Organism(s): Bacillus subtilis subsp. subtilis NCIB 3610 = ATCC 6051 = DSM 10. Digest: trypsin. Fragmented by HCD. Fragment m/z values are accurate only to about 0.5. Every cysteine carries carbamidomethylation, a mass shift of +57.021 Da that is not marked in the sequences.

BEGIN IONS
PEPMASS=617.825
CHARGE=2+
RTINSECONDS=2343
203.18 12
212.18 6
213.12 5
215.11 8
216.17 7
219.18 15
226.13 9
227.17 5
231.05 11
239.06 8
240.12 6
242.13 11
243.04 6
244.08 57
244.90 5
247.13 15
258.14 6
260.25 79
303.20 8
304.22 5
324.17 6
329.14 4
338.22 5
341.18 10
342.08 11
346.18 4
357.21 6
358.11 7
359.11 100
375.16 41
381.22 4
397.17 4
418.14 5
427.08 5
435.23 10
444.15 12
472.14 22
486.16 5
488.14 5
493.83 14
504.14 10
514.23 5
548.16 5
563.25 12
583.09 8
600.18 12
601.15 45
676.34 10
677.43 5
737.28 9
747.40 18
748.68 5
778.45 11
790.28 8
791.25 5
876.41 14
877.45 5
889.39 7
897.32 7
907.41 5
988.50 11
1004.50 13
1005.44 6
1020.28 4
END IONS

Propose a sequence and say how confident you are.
{"TEQEALQFIR": 0.99}

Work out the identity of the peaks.
435.23 → y3
563.25 → y4
676.34 → y5
747.40 → y6
876.41 → y7
1004.50 → y8
231.05 → b2
359.11 → b3
488.14 → b4
418.14 → y3-NH3
493.83 → y8-H2O(2+)
341.18 → b3-H2O
342.08 → b3-NH3
203.18 → a2
677.43 → y5+i
877.45 → y7+i
1005.44 → y8+i

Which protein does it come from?
Putative cysteine desulfurase NifS (nifS, P38033), residues 342 to 351.

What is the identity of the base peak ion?
Identity of m/z 359.11: b3 - the first 3 residues (TEQ), charge 1+.

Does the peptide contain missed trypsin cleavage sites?
Count: 0.

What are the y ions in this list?
y3, y4, y5, y6, y7 and y8.